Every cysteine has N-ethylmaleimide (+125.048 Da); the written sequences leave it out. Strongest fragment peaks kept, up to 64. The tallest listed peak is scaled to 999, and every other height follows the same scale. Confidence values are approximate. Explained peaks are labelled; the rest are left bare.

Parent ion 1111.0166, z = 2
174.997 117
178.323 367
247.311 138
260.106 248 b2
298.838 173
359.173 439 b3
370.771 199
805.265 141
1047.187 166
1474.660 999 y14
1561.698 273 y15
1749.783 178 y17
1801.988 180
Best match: MQVLSTSPSAAYASMSDAFTR [high]
Modified residues: none | Elemental formula: C94H149N25O33S2 | Calculated mass: 2220.0191 Da | Error: -0.2 ppm | Explained intensity: 59% | Bond coverage: 5 of 20 | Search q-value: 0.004 | Observed mass: 2220.019 Da

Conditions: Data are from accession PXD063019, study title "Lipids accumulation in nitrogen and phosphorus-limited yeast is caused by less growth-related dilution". The study covers Yarrowia lipolytica and Rhodotorula toruloides. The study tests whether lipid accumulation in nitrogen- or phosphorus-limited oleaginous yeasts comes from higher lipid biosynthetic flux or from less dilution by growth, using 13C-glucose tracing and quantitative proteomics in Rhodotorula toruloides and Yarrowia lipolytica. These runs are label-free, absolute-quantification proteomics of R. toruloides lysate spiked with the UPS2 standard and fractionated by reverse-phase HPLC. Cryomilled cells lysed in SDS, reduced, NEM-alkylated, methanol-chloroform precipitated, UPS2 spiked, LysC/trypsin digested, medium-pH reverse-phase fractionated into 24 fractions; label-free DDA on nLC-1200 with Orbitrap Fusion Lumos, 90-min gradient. Sample details: strain: IFO0880; material: cells; method: label-free data-dependent acquisition, Orbitrap Fusion Lumos. Cleaved with trypsin. Spectra were acquired by HCD fragmentation.